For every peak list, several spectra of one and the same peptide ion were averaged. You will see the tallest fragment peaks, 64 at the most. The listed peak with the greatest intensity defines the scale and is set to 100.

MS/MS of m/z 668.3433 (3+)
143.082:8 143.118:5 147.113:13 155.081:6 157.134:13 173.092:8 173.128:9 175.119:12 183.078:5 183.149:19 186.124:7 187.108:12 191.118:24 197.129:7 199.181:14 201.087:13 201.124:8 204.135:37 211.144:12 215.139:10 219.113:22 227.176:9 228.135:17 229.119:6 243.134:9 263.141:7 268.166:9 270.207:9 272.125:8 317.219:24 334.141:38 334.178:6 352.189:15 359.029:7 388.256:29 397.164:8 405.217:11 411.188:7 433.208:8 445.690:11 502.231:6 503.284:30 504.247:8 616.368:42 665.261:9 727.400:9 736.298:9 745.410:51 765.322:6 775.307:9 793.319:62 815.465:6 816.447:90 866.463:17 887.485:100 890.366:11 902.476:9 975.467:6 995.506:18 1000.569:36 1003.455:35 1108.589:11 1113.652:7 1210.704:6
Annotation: [(143.082, "AA internal"), (147.113, "y1"), (155.081, "GP internal"), (173.092, "AE-28 internal"), (183.078, "AE-18 internal"), (183.149, "PL-28 internal"), (186.124, "y2-18"), (187.108, "y2-17"), (191.118, "a2"), (199.181, "LL-28 internal"), (201.087, "AE internal"), (201.124, "LD-28 internal"), (204.135, "y2"), (211.144, "PL internal"), (215.139, "EL-28 internal"), (219.113, "b2"), (227.176, "LL internal"), (229.119, "LD internal"), (243.134, "EL internal"), (268.166, "GPL internal"), (272.125, "AAE internal"), (317.219, "y3"), (334.141, "b3"), (388.256, "y4"), (405.217, "a4"), (433.208, "b4"), (503.284, "y5"), (504.247, "b5"), (616.368, "y6"), (665.261, "b6"), (727.400, "y7-18"), (736.298, "b7"), (745.410, "y7"), (765.322, "a8"), (775.307, "b8-18"), (793.319, "b8"), (816.447, "y8"), (887.485, "y9"), (890.366, "b9"), (975.467, "a10"), (1000.569, "y10"), (1003.455, "b10"), (1113.652, "y11"), (1210.704, "y12")]
Best candidate: FADVAC[Carboxymethyl]AGPLLAAELDALGK, 99%
Mods: carboxymethylation on C6
Elemental formula: C89H143N21O29S
Protein match: Phosphoglycerate kinase (pgk, P0A799)
Protein positions: 157-176

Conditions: Material from Escherichia coli was analysed. Dissociation method: HCD.